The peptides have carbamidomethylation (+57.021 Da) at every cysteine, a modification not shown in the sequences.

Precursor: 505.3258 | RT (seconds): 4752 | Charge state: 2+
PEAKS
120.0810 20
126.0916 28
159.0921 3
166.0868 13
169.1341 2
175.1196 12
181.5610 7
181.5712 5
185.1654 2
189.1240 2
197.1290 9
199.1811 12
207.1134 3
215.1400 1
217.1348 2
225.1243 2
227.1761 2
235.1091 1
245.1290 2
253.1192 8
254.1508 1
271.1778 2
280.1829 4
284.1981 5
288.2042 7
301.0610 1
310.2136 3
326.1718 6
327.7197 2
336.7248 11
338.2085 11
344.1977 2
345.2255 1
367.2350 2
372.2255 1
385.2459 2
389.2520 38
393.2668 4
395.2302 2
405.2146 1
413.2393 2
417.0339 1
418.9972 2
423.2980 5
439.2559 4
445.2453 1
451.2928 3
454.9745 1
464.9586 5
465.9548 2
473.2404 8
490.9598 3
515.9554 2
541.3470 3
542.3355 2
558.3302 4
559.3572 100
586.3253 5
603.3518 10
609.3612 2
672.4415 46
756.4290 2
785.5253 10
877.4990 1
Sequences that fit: {"(pyro)-QLLIK(ac)TIR": "99%"}
Monoisotopic mass: 1008.6332 Da
Matched intensity: 71%
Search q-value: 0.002
Source protein: Coatomer subunit beta (SEC26, P41810)
Location: 382-389
Protein's organism: Saccharomyces cerevisiae
Order not fixed by the main ion series: Q1-L2
Explained peaks: 126.0916 -> imm(K(ac)-NH3); 175.1196 -> y1+; 197.1290 -> a2+; 199.1811 -> internal-LL-CO; 207.1134 -> b2-H2O+; 215.1400 -> internal-TI; 225.1243 -> b2+; 227.1761 -> internal-LL; 271.1778 -> y2-NH3+; 280.1829 -> y4++; 284.1981 -> internal-IK(ac); 288.2042 -> y2+; 310.2136 -> a3+; 327.7197 -> y5-H2O++; 336.7248 -> y5++; 338.2085 -> b3+; 367.2350 -> internal-IK(ac)T-H2O; 372.2255 -> y3-NH3+; 385.2459 -> internal-IK(ac)T; 389.2520 -> y3+; 393.2668 -> y6++; 423.2980 -> a4+; 451.2928 -> b4+; 541.3470 -> y4-H2O+; 542.3355 -> y4-NH3+; 559.3572 -> y4+; 672.4415 -> y5+; 785.5253 -> y6+

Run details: Species sampled: Saccharomyces cerevisiae. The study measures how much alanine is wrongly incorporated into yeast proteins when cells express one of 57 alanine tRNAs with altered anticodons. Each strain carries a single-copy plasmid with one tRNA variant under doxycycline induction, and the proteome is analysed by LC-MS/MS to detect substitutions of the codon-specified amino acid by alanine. The proteins underwent trypsin digestion. Instrument = Orbitrap Eclipse; fragmentation = HCD.